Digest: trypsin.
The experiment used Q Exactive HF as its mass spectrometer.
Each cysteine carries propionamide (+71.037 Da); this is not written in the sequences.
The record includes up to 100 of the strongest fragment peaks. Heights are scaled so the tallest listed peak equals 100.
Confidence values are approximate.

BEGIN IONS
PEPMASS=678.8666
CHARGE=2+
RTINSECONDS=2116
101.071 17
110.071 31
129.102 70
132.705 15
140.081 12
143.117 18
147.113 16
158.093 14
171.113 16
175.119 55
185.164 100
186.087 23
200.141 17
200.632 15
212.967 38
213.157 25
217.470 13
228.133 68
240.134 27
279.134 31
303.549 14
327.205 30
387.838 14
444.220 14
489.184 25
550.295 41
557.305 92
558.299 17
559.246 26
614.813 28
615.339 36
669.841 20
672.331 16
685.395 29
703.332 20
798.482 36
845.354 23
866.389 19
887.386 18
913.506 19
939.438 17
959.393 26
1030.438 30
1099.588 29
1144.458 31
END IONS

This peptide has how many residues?
11 residues in total.

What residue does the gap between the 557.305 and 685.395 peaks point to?
The observed gap, 128.090, agrees with the residue mass of lysine (K), 128.095.

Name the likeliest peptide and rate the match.
KEWDLKPVADR
Estimated confidence: secure

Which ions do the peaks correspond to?
y(5) 557.31; y(1) 175.12; y(9)²⁺ 550.30; y(7) 798.48; y(6) 685.40; y(9) 1099.59; y(10)²⁺ 614.81; b(2)-H2O 240.13; b(4) 559.25; y(8) 913.51; b(5) 672.33; b(3) 444.22; y(1)-NH3 158.09

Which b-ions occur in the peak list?
b3, b4 and b5.